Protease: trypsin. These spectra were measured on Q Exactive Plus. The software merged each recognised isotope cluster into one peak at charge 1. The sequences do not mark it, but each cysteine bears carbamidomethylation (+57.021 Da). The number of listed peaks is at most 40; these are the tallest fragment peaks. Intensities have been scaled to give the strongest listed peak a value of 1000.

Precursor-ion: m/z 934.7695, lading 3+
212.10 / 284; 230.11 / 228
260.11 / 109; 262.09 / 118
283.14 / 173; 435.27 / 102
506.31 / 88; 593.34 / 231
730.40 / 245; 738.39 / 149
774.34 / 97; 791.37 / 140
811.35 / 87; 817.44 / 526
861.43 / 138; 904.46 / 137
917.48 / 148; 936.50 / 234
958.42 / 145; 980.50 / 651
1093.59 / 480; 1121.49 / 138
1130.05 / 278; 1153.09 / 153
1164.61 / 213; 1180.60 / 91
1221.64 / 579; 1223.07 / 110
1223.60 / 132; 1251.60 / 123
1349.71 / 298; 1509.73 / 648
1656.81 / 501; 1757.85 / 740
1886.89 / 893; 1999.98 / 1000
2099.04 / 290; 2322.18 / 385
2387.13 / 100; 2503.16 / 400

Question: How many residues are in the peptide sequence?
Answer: The peptide is 26 residues long.

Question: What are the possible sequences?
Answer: AASAGGECVIETFCQGALYSHSAFIR
Chance of being right: 0.99
Next best: none found

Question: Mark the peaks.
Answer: {"y17": 1999.98, "y16": 1886.89, "y15": 1757.85, "y8": 980.50, "y13": 1509.73, "y11": 1221.64, "y7": 817.44, "y14": 1656.81, "y9": 1093.59, "y12": 1349.71, "y18": 2099.04, "b3-H2O": 212.10, "y19^2": 1130.05, "y6": 730.40, "y5": 593.34, "b3": 230.11, "y10": 1164.61, "b4-H2O": 283.14, "y22^2": 1251.60, "y21^2": 1223.07, "y3": 435.27, "y4": 506.31}